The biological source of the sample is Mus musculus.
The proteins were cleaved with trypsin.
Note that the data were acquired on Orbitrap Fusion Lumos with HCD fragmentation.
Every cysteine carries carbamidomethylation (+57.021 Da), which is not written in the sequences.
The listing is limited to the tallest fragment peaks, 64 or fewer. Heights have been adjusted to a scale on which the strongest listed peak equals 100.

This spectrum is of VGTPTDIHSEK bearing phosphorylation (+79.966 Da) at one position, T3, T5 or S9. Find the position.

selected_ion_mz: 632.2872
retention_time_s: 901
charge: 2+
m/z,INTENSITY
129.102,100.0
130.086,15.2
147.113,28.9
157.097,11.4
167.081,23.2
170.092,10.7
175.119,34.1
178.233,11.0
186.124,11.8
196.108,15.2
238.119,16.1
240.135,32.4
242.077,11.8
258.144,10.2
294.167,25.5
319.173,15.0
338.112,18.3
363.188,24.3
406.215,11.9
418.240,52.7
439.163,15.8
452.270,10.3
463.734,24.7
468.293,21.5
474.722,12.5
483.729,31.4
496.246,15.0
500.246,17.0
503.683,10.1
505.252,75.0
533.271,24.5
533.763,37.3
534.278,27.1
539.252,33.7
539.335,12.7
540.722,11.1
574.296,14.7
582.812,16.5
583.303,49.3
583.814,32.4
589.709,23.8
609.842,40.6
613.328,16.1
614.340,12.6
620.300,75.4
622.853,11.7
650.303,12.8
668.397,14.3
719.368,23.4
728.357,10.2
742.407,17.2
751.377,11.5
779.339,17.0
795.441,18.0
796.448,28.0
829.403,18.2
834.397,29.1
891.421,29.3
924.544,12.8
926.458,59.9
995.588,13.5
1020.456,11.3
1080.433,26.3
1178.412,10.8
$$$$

Position of the modification: T3. Written out: VGT(ph)PTDIHSEK. b_3 at 338.112, y_8²⁺ at 463.734 and y_8 at 926.458 can be explained by T3 but not by T5. Supporting ion data: y_3 at 363.188, y_8²⁺ at 463.734 and y_8 at 926.458. Fit: T3, not S9.

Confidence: 99%
Fragment assignments: {"a_2": 129.102, "y_1-NH3": 130.086, "y_1": 147.113, "b_2": 157.097, "b_3-H3PO4": 240.135, "y_2-H2O": 258.144, "b_3": 338.112, "y_3": 363.188, "y_8²⁺": 463.734, "y_4": 500.246, "y_9-H3PO4²⁺": 505.252, "y_10-H3PO4²⁺": 533.763, "y_5": 613.328, "y_6": 728.357, "y_7": 829.403, "y_8": 926.458}